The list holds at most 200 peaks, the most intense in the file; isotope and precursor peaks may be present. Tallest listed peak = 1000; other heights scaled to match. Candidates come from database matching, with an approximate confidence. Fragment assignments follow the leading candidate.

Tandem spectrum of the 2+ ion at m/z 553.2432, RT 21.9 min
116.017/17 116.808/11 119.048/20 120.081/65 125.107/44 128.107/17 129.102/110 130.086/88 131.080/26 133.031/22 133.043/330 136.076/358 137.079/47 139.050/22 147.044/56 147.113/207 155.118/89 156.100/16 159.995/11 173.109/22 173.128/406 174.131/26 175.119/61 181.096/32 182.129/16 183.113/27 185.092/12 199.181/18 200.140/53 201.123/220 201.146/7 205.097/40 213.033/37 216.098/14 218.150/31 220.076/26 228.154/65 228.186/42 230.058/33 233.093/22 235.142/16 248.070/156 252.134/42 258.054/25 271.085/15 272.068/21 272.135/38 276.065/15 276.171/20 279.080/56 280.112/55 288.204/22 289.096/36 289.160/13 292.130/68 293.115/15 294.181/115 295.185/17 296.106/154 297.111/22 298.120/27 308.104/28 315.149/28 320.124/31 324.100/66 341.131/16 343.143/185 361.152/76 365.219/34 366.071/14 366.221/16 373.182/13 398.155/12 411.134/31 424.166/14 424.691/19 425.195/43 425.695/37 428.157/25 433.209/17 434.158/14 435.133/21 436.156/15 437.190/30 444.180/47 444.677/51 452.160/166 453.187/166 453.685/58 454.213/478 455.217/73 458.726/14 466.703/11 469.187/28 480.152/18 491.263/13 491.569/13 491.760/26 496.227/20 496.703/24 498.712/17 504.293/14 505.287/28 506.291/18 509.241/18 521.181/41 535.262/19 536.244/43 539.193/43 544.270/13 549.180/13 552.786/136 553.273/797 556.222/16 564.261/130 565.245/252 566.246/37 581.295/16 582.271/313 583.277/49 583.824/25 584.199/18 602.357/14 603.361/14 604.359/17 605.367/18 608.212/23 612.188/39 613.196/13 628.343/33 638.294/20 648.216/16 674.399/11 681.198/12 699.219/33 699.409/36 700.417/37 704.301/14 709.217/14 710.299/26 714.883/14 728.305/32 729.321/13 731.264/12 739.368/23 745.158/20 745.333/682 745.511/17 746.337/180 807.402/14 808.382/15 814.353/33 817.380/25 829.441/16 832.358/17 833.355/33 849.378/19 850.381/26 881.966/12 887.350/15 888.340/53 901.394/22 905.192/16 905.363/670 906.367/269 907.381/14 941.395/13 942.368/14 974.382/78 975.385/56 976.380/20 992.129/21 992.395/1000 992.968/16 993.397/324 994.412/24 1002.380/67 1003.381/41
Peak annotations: 147.113 is y1 +K; 294.181 is y2 +F; 454.213 is y3 +C[Carbamidomethyl]; 582.271 is y4 +Q; 745.333 is y5 +Y; 905.363 is y6 +C[Carbamidomethyl]; 453.187 is y6++; 992.395 is y7 +S; 496.703 is y7++; 201.123 is b2 +LS; 361.152 is b3 +C[Carbamidomethyl]; 129.102 is y1-H2O; 130.086 is y1-NH3; 276.171 is y2-H2O; 437.190 is y3-NH3; 564.261 is y4-H2O; 565.245 is y4-NH3; 728.305 is y5-NH3; 888.340 is y6-NH3; 444.677 is y6-NH3++; 974.382 is y7-H2O; 183.113 is b2-H2O; 343.143 is b3-H2O; 173.128 is a2; 220.076 is int. SC[Carbamidomethyl]-CO; 230.058 is int. SC[Carbamidomethyl]-H2O; 248.070 is int. SC[Carbamidomethyl]; 280.112 is int. C[Carbamidomethyl]F-CO; 289.096 is int. QC[Carbamidomethyl]; 292.130 is int. YQ; 296.106 is int. C[Carbamidomethyl]Y-CO; 308.104 is int. C[Carbamidomethyl]F; 324.100 is int. C[Carbamidomethyl]Y; 411.134 is int. SC[Carbamidomethyl]Y; 452.160 is int. C[Carbamidomethyl]YQ; 539.193 is int. SC[Carbamidomethyl]YQ; 612.188 is int. C[Carbamidomethyl]YQC[Carbamidomethyl]; 120.081 is imm. F; 133.043 is imm. C(cam); 136.076 is imm. Y; 137.079 is imm. Y iso1; 174.131 is a2 iso1; 295.185 is y2 iso1; 297.111 is int. C[Carbamidomethyl]Y-CO iso1; 453.685 is y6++ iso1; 455.217 is y3 iso1; 566.246 is y4-NH3 iso1; 583.277 is y4 iso1; 613.196 is int. C[Carbamidomethyl]YQC[Carbamidomethyl] iso1; 746.337 is y5 iso1; 906.367 is y6 iso1; 975.385 is y7-H2O iso1; 976.380 is y7-H2O iso2; 993.397 is y7 iso1
Sequence: LSC[Carbamidomethyl]YQC[Carbamidomethyl]FK
Assignment confidence: 99%
Competing matches: none found
Modifications: carbamidomethylation on C3 and carbamidomethylation on C6 | Formula: C48H72N12O14S2 | Precursor mass error: -1.3 ppm | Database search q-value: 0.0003

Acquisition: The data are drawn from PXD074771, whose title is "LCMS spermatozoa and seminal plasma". Organism of origin: Equus caballus. Digestion: trypsin. Run on Q Exactive HF, fragmented with HCD.